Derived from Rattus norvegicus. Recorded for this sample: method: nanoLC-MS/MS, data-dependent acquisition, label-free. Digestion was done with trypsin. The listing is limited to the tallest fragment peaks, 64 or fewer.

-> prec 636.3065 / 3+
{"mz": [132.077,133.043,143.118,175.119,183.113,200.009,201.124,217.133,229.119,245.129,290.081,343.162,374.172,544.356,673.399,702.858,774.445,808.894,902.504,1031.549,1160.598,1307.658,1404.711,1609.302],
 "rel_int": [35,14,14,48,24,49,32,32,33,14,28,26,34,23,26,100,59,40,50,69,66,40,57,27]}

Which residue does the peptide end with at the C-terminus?
Arginine, R.

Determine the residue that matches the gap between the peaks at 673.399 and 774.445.
That is a gap of 101.046, so it matches threonine (T) (residue mass 101.048).

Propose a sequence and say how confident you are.
* LDNC[+57.0215]PFEEQTEQLKR | 0.99

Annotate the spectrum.
y1	175.12
y4	544.36
y5	673.40
y6	774.45
y7	902.50
y8	1031.55
y9	1160.60
y10	1307.66
y11	1404.71
y11++	702.86
b2	229.12
b3	343.16
a2	201.12
internal-PF-CO	217.13
internal-PF	245.13
internal-PFE	374.17
immonium C(cam)	133.04

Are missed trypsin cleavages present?
Cleavage did not occur after K14; the total is 1.

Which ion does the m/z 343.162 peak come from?
At m/z 343.162: b3, corresponding to the first 3 residues (LDN), charge 1+.